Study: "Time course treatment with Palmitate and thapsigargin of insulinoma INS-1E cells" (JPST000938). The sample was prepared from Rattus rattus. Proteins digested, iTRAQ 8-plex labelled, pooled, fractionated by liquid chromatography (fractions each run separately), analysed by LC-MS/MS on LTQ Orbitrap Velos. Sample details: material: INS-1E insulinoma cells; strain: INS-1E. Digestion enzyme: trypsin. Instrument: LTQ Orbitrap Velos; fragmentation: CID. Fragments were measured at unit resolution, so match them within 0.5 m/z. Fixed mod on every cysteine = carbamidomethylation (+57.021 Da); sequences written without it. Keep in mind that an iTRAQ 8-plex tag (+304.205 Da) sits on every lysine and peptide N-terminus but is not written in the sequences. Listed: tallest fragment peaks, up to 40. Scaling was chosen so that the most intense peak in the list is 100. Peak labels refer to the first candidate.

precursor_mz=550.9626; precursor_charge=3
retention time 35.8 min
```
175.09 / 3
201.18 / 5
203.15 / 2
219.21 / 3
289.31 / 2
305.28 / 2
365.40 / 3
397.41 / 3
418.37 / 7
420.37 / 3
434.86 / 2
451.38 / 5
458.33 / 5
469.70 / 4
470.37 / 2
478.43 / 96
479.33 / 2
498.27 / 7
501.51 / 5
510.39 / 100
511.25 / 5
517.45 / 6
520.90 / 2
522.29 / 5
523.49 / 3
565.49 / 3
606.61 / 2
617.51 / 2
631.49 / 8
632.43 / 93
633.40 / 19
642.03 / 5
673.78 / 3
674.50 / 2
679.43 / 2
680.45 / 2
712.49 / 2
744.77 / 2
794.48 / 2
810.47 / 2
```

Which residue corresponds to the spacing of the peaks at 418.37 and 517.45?
Delta = 99.08; match: valine (V) (residue mass 99.07).

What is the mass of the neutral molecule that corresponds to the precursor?
In daltons, 1649.866, from (m/z − 1.00728) × 3.

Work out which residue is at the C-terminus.
Residue: arginine (R).

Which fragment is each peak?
{"y1": 175.09, "y4": 522.29, "y6 2+": 397.41, "y8 2+": 510.39, "b1": 418.37, "b2": 517.45, "b3": 632.43, "b7 2+": 565.49, "b3 iso1": 633.40}

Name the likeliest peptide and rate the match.
LVDPERDM(ox)SLR
Certainty: 95%

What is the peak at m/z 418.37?
m/z 418.37 is b1: the first residue (L), charge 1+.

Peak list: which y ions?
y1, y4, y6 and y8.

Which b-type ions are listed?
b1, b2, b3 and b7.

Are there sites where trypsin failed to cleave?
The count is 1, after R6.